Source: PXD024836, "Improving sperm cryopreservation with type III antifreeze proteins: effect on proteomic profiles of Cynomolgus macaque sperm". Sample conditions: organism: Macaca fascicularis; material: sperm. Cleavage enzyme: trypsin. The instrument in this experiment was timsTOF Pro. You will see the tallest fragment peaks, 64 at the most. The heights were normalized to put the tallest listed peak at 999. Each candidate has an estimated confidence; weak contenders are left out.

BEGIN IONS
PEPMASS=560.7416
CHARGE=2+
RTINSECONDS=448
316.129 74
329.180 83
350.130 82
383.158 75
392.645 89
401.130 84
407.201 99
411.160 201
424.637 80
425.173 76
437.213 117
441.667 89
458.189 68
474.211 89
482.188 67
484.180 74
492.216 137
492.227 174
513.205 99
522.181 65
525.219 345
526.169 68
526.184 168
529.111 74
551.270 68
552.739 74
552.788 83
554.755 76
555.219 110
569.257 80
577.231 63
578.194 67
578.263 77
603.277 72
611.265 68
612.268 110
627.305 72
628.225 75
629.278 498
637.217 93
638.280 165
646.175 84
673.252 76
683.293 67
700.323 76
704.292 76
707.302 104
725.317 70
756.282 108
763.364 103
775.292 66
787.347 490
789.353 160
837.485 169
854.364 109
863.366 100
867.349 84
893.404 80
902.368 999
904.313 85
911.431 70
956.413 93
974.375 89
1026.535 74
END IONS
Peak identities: 492.227 y4, 700.323 y6 +AH, 787.347 y7 +S, 902.368 y8 +D, 525.219 y9 2+ +F, 492.216 b5, 629.278 b6 +H, 974.375 b9 +DTE, 474.211 y4-H2O, 612.268 y5-NH3, 683.293 y6-NH3, 316.129 b3-H2O, 611.265 b6-H2O, 411.160 internal DSAH, 425.173 internal AHDT
Proposed peptide: AFDSAHDTEK, 0.99
Modifications: none
Theoretical neutral mass: 1119.4833 Da
Precursor mass error: -13.0 ppm
Backbone bonds with an ion: 7 of 9
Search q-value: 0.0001
Measured neutral mass: 1119.469 Da